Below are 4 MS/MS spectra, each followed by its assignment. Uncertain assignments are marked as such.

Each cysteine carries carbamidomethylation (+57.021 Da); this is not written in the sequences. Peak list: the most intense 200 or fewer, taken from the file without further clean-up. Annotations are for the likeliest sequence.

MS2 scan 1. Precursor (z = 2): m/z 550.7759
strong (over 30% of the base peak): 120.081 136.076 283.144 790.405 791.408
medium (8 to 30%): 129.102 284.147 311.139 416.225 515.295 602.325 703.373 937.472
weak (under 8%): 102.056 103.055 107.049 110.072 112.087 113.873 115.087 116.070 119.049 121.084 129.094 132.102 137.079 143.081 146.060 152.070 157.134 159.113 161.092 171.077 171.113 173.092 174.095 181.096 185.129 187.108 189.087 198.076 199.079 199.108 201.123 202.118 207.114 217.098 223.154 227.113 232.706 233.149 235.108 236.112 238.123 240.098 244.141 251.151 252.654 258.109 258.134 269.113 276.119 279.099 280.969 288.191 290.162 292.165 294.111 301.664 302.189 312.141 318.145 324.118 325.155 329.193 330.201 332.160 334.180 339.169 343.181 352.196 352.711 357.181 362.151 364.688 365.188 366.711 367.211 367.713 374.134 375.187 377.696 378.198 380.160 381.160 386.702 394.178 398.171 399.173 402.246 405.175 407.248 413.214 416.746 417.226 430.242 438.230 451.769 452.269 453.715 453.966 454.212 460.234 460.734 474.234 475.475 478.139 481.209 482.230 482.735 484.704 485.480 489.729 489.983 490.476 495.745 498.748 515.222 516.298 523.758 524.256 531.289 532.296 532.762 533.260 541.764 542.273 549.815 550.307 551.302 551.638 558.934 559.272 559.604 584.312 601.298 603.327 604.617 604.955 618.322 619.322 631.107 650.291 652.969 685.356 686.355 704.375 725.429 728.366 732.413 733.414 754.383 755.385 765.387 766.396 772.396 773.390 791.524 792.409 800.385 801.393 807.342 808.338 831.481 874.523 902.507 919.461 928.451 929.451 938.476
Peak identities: 173.092 -> y2 +PG | 329.193 -> y3 +R | 416.225 -> y4 +S | 515.295 -> y5 +V | 602.325 -> y6 +S | 301.664 -> y6(2+) | 703.373 -> y7 +T | 790.405 -> y8 +S | 937.472 -> y9 +F | 311.139 -> b2 +YF | 398.171 -> b3 +S | 928.451 -> b8 | 584.312 -> y6-H2O | 685.356 -> y7-H2O | 343.181 -> y7-H2O(2+) | 772.396 -> y8-H2O | 386.702 -> y8-H2O(2+) | 919.461 -> y9-H2O | 460.234 -> y9-H2O(2+) | 380.160 -> b3-H2O | 481.209 -> b4-H2O | 283.144 -> a2 | 541.764 -> precursor-H2O(2+) | 159.113 -> int SV-CO | 161.092 -> int ST-CO | 171.077 -> int ST-H2O | 187.108 -> int SV | 189.087 -> int ST | 207.114 -> int FS-CO | 217.098 -> int FS-H2O | 235.108 -> int FS | 244.141 -> int SR | 258.109 -> int STS-H2O | 276.119 -> int STS | 375.187 -> int STSV | 430.242 -> int SVSR | 112.087 -> immonium R-NH3 | 120.081 -> immonium F | 136.076 -> immonium Y | 121.084 -> immonium F M+1 | 137.079 -> immonium Y M+1 | 174.095 -> y2 M+1 | 236.112 -> int FS M+1 | 284.147 -> a2 M+1 | 312.141 -> b2 M+1 | 381.160 -> b3-H2O M+1 | 399.173 -> b3 M+1 | 417.226 -> y4 M+1 | 460.734 -> y9-H2O(2+) M+1 | 516.298 -> y5 M+1 | 603.327 -> y6 M+1 | 686.355 -> y7-H2O M+1 | 704.375 -> y7 M+1 | 791.408 -> y8 M+1 | 792.409 -> y8 M+2 | 929.451 -> b8 M+1 | 938.476 -> y9 M+1
Possible sequences:
1. YFSTSVSRPG (secure)

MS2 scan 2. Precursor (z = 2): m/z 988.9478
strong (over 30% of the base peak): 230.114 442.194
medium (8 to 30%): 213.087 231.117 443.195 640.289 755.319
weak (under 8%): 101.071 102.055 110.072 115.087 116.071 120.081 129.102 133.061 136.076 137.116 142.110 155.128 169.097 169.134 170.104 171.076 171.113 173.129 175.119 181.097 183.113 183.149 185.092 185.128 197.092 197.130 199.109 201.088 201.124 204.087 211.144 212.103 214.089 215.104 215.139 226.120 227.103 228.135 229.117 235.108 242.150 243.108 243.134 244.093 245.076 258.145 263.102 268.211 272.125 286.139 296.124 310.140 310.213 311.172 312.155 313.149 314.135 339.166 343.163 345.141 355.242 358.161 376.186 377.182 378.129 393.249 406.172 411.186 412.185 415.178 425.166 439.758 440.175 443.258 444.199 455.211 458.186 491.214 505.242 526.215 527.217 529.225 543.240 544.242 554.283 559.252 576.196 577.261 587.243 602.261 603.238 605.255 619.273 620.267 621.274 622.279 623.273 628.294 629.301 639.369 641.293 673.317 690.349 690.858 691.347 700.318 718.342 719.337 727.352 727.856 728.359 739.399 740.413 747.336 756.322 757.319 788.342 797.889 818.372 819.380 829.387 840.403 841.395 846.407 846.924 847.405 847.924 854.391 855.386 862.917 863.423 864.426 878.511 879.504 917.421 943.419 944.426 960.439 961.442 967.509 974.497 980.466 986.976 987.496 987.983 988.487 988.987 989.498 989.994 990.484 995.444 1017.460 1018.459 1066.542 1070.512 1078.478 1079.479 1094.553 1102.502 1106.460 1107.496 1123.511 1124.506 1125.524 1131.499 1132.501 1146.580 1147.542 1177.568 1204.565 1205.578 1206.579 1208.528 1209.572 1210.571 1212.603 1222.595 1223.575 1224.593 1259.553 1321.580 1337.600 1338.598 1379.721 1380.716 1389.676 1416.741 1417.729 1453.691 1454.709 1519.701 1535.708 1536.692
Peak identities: 133.061 -> y1 +N | 230.114 -> y2 +P | 345.141 -> y3 +D | 442.194 -> y4 +P | 543.240 -> y5 +T | 640.289 -> y6 +P | 755.319 -> y7 +D | 854.391 -> y8 +V | 1017.460 -> y9 +Y | 1131.499 -> y10 +N | 1259.553 -> y11 +Q | 1519.701 -> y13 +FI | 228.135 -> b3 +AGV | 343.163 -> b4 +D | 458.186 -> b5 +D | 605.255 -> b6 +F | 718.342 -> b7 +I | 846.407 -> b8 +Q | 960.439 -> b9 +N | 1123.511 -> b10 +Y | 1222.595 -> b11 +V | 1337.600 -> b12 +D | 1535.708 -> b14 +PT | 212.103 -> y2-H2O | 213.087 -> y2-NH3 | 425.166 -> y4-NH3 | 526.215 -> y5-NH3 | 622.279 -> y6-H2O | 623.273 -> y6-NH3 | 440.175 -> b5-H2O | 587.243 -> b6-H2O | 700.318 -> b7-H2O | 829.387 -> b8-NH3 | 943.419 -> b9-NH3 | 1106.460 -> b10-NH3 | 1204.565 -> b11-H2O | 101.071 -> a2 | 577.261 -> a6 | 690.349 -> a7 | 171.113 -> int PT-CO | 181.097 -> int PT-H2O | 199.109 -> int PT | 215.104 -> int VD | 235.108 -> int DF-CO | 242.150 -> int IQ | 243.108 -> int QN | 263.102 -> int DF | 272.125 -> int GVD | 296.124 -> int DPT-H2O | 310.140 -> int PDP | 312.155 -> int VDP | 314.135 -> int DPT | 376.186 -> int DFI | 377.182 -> int NYV | 378.129 -> int DDF | 406.172 -> int QNY | 411.186 -> int DPTP | 491.214 -> int DDFI | 505.242 -> int QNYV | 120.081 -> immonium F | 136.076 -> immonium Y | 214.089 -> y2-NH3 M+1 | 231.117 -> y2 M+1 | 443.195 -> y4 M+1 | 444.199 -> y4 M+2 | 527.217 -> y5-NH3 M+1 | 544.242 -> y5 M+1 | 641.293 -> y6 M+1 | 691.347 -> a7 M+1 | 756.322 -> y7 M+1 | 757.319 -> y7 M+2 | 847.405 -> b8 M+1 | 944.426 -> b9-NH3 M+1 | 961.442 -> b9 M+1 | 1018.459 -> y9 M+1 | 1124.506 -> b10 M+1 | 1132.501 -> y10 M+1 | 1205.578 -> b11-H2O M+1 | 1206.579 -> b11-H2O M+2 | 1338.598 -> b12 M+1
Possible sequences:
1. AGVDDFIQNYVDPTPDPN (secure)

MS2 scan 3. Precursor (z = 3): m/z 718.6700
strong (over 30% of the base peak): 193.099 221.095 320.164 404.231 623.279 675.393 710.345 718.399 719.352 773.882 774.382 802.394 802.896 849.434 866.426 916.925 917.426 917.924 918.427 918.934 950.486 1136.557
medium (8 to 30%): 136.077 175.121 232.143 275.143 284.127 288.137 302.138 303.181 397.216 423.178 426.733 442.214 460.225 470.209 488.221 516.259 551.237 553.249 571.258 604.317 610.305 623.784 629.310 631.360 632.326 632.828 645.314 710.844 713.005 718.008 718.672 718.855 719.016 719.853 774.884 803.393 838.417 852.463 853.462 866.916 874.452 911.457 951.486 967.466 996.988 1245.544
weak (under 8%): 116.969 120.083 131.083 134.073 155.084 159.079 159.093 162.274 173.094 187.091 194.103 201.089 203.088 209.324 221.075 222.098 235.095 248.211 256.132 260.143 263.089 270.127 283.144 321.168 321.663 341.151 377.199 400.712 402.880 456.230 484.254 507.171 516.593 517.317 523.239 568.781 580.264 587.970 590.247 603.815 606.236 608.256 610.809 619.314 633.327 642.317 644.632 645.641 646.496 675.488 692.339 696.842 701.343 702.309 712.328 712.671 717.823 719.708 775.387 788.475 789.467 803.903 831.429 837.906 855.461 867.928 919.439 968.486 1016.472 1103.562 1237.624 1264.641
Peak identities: 175.121 -> y1 +R | 377.199 -> y3 +AM | 642.317 -> y5 +HQ | 321.663 -> y5(2+) | 852.463 -> y7 +PL | 426.733 -> y7(2+) | 484.254 -> y8(2+) +D | 603.815 -> y11(2+) +PAA | 632.326 -> y12(2+) +G | 696.842 -> y13(2+) +E | 773.882 -> y15(2+) +PG | 802.394 -> y16(2+) +G | 837.906 -> y17(2+) +A | 866.426 -> y18(2+) +G | 423.178 -> b3 +YVC | 551.237 -> b5 +GA | 608.256 -> b6 +G | 590.247 -> b6-H2O | 523.239 -> a5 | 580.264 -> a6 | 713.005 -> precursor-NH3(3+) | 718.672 -> precursor(3+) | 283.144 -> int GAGP | 284.127 -> int PGE | 341.151 -> int GPGE | 136.077 -> immonium Y | 632.828 -> y12(2+) M+1 | 633.327 -> y12(2+) M+2 | 774.382 -> y15(2+) M+1 | 774.884 -> y15(2+) M+2 | 775.387 -> y15(2+) M+3 | 802.896 -> y16(2+) M+1 | 803.393 -> y16(2+) M+2 | 853.462 -> y7 M+1
Possible sequences:
1. YVCGAGPGEGPAADPLHQAMR (secure)

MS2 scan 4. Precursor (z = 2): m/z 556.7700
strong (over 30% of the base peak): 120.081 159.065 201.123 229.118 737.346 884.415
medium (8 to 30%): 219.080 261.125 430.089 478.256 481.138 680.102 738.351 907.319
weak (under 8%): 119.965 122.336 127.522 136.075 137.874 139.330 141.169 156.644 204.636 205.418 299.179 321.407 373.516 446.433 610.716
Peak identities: 201.123 -> y2-H2O | 120.081 -> immonium F
Possible sequences:
1. (ac)-WFQKMMVT (uncertain)

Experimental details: The biological source of the sample is Homo sapiens. Peptides were fragmented with HCD.